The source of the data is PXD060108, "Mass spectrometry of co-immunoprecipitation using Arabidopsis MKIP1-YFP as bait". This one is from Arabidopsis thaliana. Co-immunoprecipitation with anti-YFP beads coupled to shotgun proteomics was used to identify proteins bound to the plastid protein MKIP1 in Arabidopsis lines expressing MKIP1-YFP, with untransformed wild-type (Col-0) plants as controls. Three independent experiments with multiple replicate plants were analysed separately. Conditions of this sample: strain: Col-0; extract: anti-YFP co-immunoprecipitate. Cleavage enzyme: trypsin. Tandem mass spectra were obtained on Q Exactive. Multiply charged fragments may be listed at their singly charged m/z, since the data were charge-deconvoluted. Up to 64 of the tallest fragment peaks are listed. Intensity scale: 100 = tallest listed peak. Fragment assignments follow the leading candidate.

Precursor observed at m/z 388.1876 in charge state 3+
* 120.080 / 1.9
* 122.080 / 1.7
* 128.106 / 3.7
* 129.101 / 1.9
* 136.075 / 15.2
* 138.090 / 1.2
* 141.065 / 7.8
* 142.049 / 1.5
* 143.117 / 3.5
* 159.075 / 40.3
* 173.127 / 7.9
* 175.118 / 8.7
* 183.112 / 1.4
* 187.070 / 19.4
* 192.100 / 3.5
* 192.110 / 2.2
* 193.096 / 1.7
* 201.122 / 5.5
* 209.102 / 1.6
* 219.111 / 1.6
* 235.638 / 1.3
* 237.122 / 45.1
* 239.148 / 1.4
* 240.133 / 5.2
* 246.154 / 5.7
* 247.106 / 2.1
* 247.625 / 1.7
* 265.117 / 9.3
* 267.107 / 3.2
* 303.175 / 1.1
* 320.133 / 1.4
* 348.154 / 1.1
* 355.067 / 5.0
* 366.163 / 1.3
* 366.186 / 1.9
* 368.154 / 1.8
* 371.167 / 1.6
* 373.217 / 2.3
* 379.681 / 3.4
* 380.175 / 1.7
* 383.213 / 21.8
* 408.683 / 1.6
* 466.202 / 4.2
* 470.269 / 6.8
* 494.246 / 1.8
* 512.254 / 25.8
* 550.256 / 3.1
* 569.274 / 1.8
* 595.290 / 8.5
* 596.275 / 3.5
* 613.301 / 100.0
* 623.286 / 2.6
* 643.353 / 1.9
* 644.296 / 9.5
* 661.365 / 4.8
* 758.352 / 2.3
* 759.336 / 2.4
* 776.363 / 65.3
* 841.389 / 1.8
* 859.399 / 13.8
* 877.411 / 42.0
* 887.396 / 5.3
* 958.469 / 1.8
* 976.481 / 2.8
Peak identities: 613.301 (y5); 776.363 (y6); 237.122 (internal-TY-CO); 877.411 (y7); 159.075 (a2); 512.254 (y4); 383.213 (y3); 187.070 (b2); 136.075 (imm. Y); 859.399 (y7-H2O); 265.117 (internal-TY); 175.118 (y1); 595.290 (y5-H2O); 173.127 (internal-VT-CO); 246.154 (y2); 201.122 (internal-VT); 596.275 (y5-NH3); 379.681 (y6-H2O^2+); 267.107 (internal-EH); 976.481 (y8); 759.336 (y6-NH3); 758.352 (y6-H2O); 192.110 (y3^2+); 247.106 (internal-TY-H2O); 366.186 (y3-NH3); 958.469 (y8-H2O); 368.154 (internal-TEH); 494.246 (y4-H2O); 380.175 (y6-NH3^2+); 247.625 (y4-H2O^2+); 209.102 (internal-HA); 183.112 (internal-VT-H2O); 366.163 (internal-TYT); 348.154 (internal-TYT-H2O)
Shortlist: {"DAVTYTEHAR": "very strong, 99%"}
PTMs: none
Matched intensity: 84%
Bond coverage: 8 of 9
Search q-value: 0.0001
Measured neutral mass: 1161.541 Da
Order not fixed by the main ion series: D1-A2